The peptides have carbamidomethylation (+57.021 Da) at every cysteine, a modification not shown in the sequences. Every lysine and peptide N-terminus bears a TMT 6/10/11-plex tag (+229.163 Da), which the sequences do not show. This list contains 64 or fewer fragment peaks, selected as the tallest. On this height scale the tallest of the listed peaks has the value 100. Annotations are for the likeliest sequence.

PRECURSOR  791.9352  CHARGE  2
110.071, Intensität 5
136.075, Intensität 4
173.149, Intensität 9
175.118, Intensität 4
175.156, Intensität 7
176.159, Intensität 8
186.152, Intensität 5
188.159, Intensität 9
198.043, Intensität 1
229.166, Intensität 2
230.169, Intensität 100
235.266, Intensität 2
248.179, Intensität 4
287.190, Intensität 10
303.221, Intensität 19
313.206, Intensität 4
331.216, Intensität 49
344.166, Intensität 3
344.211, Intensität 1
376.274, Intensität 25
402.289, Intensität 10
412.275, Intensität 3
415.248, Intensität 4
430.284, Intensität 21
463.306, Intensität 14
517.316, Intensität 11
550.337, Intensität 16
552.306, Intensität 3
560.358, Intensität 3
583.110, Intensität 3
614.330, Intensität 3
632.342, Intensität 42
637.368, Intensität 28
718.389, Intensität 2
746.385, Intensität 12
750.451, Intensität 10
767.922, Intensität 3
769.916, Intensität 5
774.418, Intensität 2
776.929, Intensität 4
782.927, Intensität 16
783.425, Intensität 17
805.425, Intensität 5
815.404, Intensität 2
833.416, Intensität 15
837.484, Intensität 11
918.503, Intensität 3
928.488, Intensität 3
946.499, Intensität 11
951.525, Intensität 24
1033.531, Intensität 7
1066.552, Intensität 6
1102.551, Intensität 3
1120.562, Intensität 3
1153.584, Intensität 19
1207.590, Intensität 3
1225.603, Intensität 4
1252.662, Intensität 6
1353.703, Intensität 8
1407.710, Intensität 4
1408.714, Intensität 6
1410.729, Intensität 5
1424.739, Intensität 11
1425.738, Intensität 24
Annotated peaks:
376.274 y1+
463.306 y2+
550.337 y3+
637.368 y4+
750.451 y5+
837.484 y6+
951.525 y7+
1066.552 y8+
1153.584 y9+
1252.662 y10+
331.216 b1+
430.284 b2+
517.316 b3+
632.342 b4+
746.385 b5+
833.416 b6+
946.499 b7+
1033.531 b8+
1120.562 b9+
1207.590 b10+
412.275 b2-H2O+
614.330 b4-H2O+
815.404 b6-H2O+
928.488 b7-H2O+
1102.551 b9-H2O+
303.221 a1+
402.289 a2+
718.389 a5+
805.425 a6+
918.503 a7+
782.927 p-H2O++
783.425 p-NH3++
230.169 intact tag
Proposed peptide: TVSDNSLSSSK
Match confidence: confident
Alternatives: none found
Calculated mass: 1581.8616 Da
Error: -3.6 ppm
Intensity explained: 75%
Cleavages seen: 10 of 10
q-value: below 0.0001
Species: Mus musculus

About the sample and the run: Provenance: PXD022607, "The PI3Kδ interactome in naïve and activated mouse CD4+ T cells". Origin (species): Mus musculus. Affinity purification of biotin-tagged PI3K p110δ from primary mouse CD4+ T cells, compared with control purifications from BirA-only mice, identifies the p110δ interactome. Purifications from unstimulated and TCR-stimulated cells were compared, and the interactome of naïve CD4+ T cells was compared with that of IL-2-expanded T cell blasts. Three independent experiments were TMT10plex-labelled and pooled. Sample details: material: CD4+ T cell blasts; extract: streptavidin affinity purification; mixed: p110δ-AviTag vs control pull-down, unstimulated vs TCR-stimulated. Digestion enzyme: trypsin. Spectra were recorded on Q Exactive Plus using HCD fragmentation.